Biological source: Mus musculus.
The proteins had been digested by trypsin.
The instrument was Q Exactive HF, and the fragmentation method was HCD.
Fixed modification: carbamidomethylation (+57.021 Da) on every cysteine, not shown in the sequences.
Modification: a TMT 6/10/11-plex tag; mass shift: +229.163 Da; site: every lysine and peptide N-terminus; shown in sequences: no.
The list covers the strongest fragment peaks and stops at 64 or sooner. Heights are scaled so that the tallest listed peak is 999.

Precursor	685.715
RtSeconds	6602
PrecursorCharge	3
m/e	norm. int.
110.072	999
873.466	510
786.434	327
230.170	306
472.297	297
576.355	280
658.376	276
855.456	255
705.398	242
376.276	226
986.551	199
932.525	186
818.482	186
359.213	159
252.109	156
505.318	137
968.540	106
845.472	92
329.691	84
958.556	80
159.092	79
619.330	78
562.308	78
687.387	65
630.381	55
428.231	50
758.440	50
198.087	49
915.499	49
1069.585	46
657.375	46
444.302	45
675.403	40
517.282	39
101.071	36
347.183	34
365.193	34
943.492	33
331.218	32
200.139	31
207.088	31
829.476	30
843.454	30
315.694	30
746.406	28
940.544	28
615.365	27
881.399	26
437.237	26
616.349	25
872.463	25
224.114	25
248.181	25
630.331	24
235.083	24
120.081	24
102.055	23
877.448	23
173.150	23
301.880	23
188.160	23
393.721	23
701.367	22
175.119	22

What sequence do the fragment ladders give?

At charge 3+, a precursor m/z of 685.715 gives a neutral mass of 2054.123 Da.

The y ladder begins at 19.018 (water plus a proton) and is read from the C-terminus:
y1 376.276: +357.258 = K(+229.16)
y2 505.318: +129.042 = E
y3 576.355: +71.037 = A
y4 705.398: +129.043 = E
y5 818.482: +113.084 = L/I
y6 932.525: +114.043 = N
y7 1069.585: +137.060 = H
From: last y ion; to: whole peptide (MH+); difference: 985.55 = a gap of unknown composition

b-ion series, N-terminus onward, starting at 1.007 (a proton):
b1 359.213: +358.206 = E with the terminal +229.16
b2 472.297: +113.084 = L/I
b3 658.376: +186.079 = W
b4 786.434: +128.058 = Q
b5 873.466: +87.032 = S
b6 986.551: +113.085 = L/I

The match is ELWQSIHNLEAEK (calculated mass 2054.120 Da). The masses do not tell L from I, so that choice is not read from the ladders.

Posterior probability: 99%
Matched peaks: imm. Q = 101.07, imm. E = 102.06, imm. H = 110.07, imm. W = 159.09, internal-HN-CO = 224.11, tag ion = 230.17, internal-HN = 252.11, a1 = 331.22, b1 = 359.21, internal-IHN = 365.19, y1 = 376.28, internal-LWQ = 428.23, a2 = 444.30, b2 = 472.30, y2 = 505.32, b7^2+ = 562.31, y3 = 576.36, b8^2+ = 619.33, a3 = 630.38, b3 = 658.38, y4-H2O = 687.39, y4 = 705.40, a4 = 758.44, b4 = 786.43, y5 = 818.48, a5 = 845.47, b5-H2O = 855.46, b5 = 873.47, y6-NH3 = 915.50, y6 = 932.53, a6 = 958.56, b6-H2O = 968.54, b6 = 986.55, y7 = 1069.59